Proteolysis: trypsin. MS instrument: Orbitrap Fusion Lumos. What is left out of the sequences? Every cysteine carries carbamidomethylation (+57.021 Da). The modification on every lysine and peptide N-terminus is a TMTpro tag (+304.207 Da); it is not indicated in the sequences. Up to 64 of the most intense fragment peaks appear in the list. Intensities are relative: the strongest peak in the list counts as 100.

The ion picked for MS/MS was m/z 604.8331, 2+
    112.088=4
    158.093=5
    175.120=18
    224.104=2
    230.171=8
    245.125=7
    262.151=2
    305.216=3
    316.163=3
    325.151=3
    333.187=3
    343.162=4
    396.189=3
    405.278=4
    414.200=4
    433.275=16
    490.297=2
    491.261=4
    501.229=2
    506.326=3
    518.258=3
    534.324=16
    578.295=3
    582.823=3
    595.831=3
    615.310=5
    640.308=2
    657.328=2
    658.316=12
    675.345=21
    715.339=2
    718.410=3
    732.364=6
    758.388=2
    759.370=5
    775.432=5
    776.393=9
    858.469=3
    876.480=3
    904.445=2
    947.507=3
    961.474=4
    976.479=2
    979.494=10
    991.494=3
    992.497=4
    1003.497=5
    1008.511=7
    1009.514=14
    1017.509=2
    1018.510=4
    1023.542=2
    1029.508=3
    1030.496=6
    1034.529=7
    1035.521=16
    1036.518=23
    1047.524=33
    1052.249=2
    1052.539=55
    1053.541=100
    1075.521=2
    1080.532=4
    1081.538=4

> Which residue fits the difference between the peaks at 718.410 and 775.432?
Observed difference: 57.022. Matching residue: glycine (G). Residue mass: 57.021.

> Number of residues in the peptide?
Peptide length = 9 residues.

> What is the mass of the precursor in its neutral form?
1207.652 Da [(m/z − 1.00728) × 2].

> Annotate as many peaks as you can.
175.120: y1, 262.151: y2, 333.187: y3, 491.261: y5, 578.295: y6, 675.345: y7, 776.393: y8, 433.275: b1, 534.324: b2, 718.410: b4, 775.432: b5, 876.480: b6, 947.507: b7, 158.093: y1-NH3, 245.125: y2-NH3, 316.163: y3-NH3, 657.328: y7-H2O, 658.316: y7-NH3, 759.370: y8-NH3, 858.469: b6-H2O, 1017.509: b8-NH3, 405.278: a1, 506.326: a2, 595.831: precursor-H2O++, 343.162: internal TPSG, 414.200: internal PSGTA, 501.229: internal PSGTAS, 112.088: imm. R-NH3, 305.216: whole tag

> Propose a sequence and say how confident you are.
1. QTPSGTASR (very strong)

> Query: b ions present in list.
b1, b2, b4, b5, b6 and b7.

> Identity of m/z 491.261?
That peak, m/z 491.261, is y5: the last 5 residues (GTASR), charge 1+.

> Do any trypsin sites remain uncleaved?
Count: 0.